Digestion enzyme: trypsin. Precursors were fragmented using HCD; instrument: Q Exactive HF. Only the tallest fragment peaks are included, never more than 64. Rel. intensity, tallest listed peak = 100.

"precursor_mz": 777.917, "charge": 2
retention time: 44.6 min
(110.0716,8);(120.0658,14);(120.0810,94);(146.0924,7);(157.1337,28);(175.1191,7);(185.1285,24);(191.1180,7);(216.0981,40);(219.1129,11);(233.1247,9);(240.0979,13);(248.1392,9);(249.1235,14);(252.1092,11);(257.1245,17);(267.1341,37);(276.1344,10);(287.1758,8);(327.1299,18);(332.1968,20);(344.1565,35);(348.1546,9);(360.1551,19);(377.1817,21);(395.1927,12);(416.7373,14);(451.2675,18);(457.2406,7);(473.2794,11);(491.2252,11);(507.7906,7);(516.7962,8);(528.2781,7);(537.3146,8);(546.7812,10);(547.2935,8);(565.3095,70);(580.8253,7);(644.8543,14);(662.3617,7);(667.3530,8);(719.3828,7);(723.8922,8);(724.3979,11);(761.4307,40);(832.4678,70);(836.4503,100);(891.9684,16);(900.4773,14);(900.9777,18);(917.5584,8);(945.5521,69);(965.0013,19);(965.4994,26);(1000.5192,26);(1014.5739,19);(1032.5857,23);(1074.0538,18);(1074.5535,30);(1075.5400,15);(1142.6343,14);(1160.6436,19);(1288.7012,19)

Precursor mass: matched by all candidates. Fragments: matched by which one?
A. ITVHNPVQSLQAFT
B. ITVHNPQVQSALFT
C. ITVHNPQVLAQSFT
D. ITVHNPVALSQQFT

D, peptide ITVHNPVALSQQFT.

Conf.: 99%
Fragment ions: 110.0716 [immonium H], 120.0658 [y1+], 120.0810 [immonium F], 157.1337 [internal AL-CO], 185.1285 [internal AL], 216.0981 [internal SQ], 248.1392 [internal QF-CO], 249.1235 [y2-H2O+], 252.1092 [internal HN], 257.1245 [internal QQ], 267.1341 [y2+], 276.1344 [internal QF], 344.1565 [internal SQQ], 377.1817 [y3-H2O+], 395.1927 [y3+], 416.7373 [b8++], 451.2675 [b4+], 457.2406 [internal LSQQ], 473.2794 [b9++], 491.2252 [internal SQQF], 507.7906 [b10-H2O++], 516.7962 [b10++], 537.3146 [a5+], 547.2935 [b5-H2O+], 565.3095 [b5+], 580.8253 [b11++], 644.8543 [b12++], 662.3617 [b6+], 761.4307 [b7+], 832.4678 [b8+], 917.5584 [a9+], 945.5521 [b9+], 1014.5739 [b10-H2O+], 1032.5857 [b10+], 1142.6343 [b11-H2O+], 1160.6436 [b11+], 1288.7012 [b12+]